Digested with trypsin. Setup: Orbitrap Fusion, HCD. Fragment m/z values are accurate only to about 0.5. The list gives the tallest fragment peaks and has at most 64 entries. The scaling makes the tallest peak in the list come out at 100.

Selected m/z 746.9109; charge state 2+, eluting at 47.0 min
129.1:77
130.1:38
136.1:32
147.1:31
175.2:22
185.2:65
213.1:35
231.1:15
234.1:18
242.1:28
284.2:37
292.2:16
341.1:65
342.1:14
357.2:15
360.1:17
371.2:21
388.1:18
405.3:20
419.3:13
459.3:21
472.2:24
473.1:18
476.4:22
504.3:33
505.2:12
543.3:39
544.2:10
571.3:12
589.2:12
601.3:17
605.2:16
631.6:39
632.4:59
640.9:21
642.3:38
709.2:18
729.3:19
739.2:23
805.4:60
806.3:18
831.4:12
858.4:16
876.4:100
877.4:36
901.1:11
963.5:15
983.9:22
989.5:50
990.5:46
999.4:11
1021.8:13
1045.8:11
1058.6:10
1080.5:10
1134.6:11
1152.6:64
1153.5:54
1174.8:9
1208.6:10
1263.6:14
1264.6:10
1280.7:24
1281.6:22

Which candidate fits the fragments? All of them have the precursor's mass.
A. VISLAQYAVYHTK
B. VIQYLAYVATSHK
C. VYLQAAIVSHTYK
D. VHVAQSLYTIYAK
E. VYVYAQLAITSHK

B
Compare the matched b and y ions: 7 for A, 16 for B, 4 for C, 3 for D and 5 for E.

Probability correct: 99%
Peaks accounted for:
y1: 147.1
y2: 284.2
y3: 371.2
y4: 472.2
y5: 543.3
y6: 642.3
y7: 805.4
y8: 876.4
y9: 989.5
y10: 1152.6
y11: 1280.7
y11++: 640.9
b2: 213.1
b3: 341.1
b4: 504.3
y1-H2O: 129.1
y8-H2O: 858.4
y10-H2O: 1134.6
a2: 185.2
a4: 476.4
imm Y: 136.1
b4 iso1: 505.2
y5 iso1: 544.2
y7 iso1: 806.3
y8 iso1: 877.4
y10 iso1: 1153.5
y11 iso1: 1281.6